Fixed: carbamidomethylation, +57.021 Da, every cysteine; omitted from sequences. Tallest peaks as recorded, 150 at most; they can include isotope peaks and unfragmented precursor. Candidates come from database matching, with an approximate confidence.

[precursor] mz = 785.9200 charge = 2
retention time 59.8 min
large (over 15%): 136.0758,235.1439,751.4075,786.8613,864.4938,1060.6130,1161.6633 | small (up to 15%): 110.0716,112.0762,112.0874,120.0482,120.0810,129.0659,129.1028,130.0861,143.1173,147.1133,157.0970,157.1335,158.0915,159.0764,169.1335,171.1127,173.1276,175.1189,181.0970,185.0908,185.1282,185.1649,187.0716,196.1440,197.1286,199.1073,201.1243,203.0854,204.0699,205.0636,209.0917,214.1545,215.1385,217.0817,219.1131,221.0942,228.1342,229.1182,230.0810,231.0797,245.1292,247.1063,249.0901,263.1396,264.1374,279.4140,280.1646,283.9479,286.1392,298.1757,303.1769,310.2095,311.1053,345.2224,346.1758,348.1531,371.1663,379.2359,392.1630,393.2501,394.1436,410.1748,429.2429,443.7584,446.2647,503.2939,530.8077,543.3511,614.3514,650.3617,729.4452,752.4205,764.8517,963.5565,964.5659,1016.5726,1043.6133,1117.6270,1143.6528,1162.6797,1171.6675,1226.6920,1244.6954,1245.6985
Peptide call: VYM(+15.99)TPVITFGTGLR
Reliability: confident
Modified residues: oxidation on M3 | Cleavages seen: 10 of 13 | Neutral mass: 1569.825 Da
What each peak is:
imm. R-NH3	112.0874
imm. F	120.0810
imm. Y	136.0758
int(GL-CO)	143.1173
y1-NH3	158.0915
int(GT)	159.0764
int(PV-CO)	169.1335
int(GL)	171.1127
y1	175.1189
int(TP-H2O)	181.0970
int(PV)	197.1286
int(TP)	199.1073
int(IT)	215.1385
int(M(+15.99)T-CO)	221.0942
int(M(+15.99)T-H2O)	231.0797
a2	235.1439
b2-H2O	245.1292
int(M(+15.99)T)	249.0901
b2	263.1396
int(TPV-H2O)	280.1646
int(TPV)	298.1757
int(PVI)	310.2095
int(YM(+15.99))	311.1053
y3	345.2224
b3-CH4SO	346.1758
b3-H2O	392.1630
b3	410.1748
y4-NH3	429.2429
y5	503.2939
y10++	530.8077
y6	650.3617
y7	751.4075
y8	864.4938
y9	963.5565
y9 M+1	964.5659
y10	1060.6130
y11-H2O	1143.6528
y11	1161.6633
y12-CH4SO	1244.6954
y12-CH4SO M+1	1245.6985

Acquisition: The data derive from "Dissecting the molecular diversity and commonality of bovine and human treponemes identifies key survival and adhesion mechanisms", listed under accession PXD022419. Experimental condition: material: cell pellet. Protease used: trypsin. Mass spectrometer: Q Exactive.